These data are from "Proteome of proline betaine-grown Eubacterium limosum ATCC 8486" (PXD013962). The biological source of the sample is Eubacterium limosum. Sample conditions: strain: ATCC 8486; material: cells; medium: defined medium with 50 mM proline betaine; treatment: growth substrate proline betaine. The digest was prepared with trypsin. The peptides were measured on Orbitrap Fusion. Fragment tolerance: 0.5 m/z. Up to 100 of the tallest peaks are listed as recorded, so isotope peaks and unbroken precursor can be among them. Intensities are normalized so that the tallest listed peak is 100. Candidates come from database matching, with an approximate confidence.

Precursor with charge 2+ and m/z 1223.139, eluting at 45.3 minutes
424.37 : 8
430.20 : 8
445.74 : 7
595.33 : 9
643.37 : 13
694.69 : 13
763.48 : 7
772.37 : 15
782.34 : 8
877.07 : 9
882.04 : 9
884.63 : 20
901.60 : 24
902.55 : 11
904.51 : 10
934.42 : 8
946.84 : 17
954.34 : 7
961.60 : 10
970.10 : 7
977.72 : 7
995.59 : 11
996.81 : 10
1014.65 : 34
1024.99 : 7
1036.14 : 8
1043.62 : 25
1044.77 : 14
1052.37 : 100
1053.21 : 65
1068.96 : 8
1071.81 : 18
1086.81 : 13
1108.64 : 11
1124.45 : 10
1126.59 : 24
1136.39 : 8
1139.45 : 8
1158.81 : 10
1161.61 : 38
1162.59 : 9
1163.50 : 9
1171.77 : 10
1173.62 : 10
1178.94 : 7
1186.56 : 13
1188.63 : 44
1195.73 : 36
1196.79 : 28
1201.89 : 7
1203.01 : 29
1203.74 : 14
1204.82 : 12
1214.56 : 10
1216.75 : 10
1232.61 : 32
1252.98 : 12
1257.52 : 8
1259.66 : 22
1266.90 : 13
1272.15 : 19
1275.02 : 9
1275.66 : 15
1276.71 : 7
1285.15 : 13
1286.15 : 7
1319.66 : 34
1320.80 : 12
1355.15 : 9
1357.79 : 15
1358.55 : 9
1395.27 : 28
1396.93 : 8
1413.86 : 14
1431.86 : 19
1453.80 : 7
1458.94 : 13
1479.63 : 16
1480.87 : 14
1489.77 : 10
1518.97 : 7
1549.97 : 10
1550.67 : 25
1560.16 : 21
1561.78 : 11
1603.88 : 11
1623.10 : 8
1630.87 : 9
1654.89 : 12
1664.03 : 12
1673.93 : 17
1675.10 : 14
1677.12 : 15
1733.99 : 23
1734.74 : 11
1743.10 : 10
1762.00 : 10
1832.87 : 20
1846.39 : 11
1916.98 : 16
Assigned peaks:
y6 643.37
y7 +E 772.37
y8 +E 901.60
y9 +L 1014.65
y10 +F 1161.61
y11 +A 1232.61
y12 +S 1319.66
y14 +EL 1561.78
y15 +D 1677.12
y16 +G 1733.99
y17 +V 1832.87
b9 884.63
b11 +EL 1126.59
b14 +SAF 1431.86
b16 +LE 1673.93
b18 +EN 1916.98
b6-H2O 595.33
b10-H2O 995.59
b11-H2O 1108.64
b12-H2O 1195.73
b14-H2O 1413.86
y8 isotope 902.55
y10 isotope 1162.59
b12-H2O isotope 1196.79
y12 isotope 1320.80
b16 isotope 1675.10
Possible sequences:
#1 GIVETIVGDELSAFLEENPTIAK	99%
PTMs: none; Calculated mass: 2444.2686 Da; Share of listed intensity explained: 33%; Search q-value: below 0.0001; Protein's organism: Eubacterium limosum